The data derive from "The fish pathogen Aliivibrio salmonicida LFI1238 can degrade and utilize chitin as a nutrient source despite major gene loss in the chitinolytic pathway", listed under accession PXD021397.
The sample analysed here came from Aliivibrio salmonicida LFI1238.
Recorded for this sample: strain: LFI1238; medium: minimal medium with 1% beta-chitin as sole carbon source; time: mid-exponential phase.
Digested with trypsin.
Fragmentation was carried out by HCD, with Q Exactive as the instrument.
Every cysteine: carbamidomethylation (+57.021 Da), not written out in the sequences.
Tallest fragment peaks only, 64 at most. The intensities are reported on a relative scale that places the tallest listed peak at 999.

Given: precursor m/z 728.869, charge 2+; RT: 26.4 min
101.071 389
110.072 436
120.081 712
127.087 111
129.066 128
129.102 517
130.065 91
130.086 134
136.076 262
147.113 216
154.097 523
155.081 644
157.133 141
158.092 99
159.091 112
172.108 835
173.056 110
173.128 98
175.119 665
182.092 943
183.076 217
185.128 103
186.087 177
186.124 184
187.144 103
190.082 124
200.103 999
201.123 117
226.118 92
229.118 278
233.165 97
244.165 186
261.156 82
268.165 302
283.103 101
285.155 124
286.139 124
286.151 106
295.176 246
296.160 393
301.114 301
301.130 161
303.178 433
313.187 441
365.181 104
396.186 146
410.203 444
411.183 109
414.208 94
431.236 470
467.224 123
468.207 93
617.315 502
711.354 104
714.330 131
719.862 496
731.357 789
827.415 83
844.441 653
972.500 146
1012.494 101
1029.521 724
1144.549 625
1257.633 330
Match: QAIDGQLNWQQR (prob. 99%)
Modified residues: none; Calculated mass: 1455.7219 Da; Bond coverage: 10 of 11; Protein: Fatty acid oxidation complex subunit alpha (fadB, B6EGU2); Organism: Aliivibrio salmonicida; Residues the ladder does not order: Q1-A2
Assigned peaks: y1 (175.119) | y2 (303.178) | y3 (431.236) | y4 (617.315) | y5 (731.357) | y6 (844.441) | y7 (972.500) | y8 (1029.521) | y9 (1144.549) | y10 (1257.633) | b2 (200.103) | b3 (313.187) | y1-NH3 (158.092) | y2-NH3 (286.151) | y3-NH3 (414.208) | y5-NH3 (714.330) | y6-NH3 (827.415) | y8-NH3 (1012.494) | b2-H2O (182.092) | b2-NH3 (183.076) | b3-H2O (295.176) | b3-NH3 (296.160) | b4-H2O (410.203) | b4-NH3 (411.183) | b5-H2O (467.224) | b5-NH3 (468.207) | a1 (101.071) | a2 (172.108) | p-H2O^2 (719.862) | int(AI-CO) (157.133) | int(DG) (173.056) | int(AI) (185.128) | int(GQ) (186.087) | int(ID-CO) (201.123) | int(ID) (229.118) | int(IDG) (286.139) | int(DGQ) (301.114) | int(NW) (301.130) | Imm-W (159.091)